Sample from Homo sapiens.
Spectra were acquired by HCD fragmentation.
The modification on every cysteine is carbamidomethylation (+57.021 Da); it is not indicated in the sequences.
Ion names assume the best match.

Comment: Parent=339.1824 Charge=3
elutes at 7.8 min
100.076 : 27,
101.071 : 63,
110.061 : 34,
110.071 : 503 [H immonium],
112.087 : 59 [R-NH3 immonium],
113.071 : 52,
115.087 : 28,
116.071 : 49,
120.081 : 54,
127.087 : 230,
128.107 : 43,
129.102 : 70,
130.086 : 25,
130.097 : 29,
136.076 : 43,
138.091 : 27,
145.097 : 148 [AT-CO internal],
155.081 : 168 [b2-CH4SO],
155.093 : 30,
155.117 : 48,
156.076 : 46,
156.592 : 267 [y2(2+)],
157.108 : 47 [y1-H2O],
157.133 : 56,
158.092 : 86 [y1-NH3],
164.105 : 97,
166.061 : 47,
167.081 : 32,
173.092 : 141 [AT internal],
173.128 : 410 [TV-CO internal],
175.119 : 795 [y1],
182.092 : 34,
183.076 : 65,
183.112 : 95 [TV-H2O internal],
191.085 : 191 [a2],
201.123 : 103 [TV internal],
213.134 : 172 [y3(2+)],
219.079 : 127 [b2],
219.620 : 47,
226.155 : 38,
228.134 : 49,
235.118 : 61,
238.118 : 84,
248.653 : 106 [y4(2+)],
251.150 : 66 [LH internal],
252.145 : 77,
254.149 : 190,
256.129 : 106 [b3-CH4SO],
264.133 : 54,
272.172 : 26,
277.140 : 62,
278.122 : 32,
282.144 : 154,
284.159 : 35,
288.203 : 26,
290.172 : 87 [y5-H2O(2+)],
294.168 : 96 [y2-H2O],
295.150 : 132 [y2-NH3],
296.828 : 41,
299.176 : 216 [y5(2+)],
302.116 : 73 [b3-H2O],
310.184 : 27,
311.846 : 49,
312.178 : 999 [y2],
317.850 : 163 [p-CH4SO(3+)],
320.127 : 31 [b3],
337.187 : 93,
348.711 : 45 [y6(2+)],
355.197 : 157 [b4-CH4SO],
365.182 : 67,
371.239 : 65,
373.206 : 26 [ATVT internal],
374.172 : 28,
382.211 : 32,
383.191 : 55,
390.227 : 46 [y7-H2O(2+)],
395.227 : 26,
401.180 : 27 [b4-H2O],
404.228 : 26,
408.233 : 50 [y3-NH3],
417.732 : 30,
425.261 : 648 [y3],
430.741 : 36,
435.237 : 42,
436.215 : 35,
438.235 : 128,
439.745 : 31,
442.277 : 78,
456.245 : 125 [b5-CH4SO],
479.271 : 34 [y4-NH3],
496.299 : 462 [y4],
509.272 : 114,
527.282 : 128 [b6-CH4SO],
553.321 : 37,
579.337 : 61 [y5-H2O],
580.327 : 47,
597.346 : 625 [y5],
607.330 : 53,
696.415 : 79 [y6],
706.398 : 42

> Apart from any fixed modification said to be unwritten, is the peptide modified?
Yes, namely oxidation on M1.

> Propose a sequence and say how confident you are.
M[+15.9949]ATVTALHR 0.99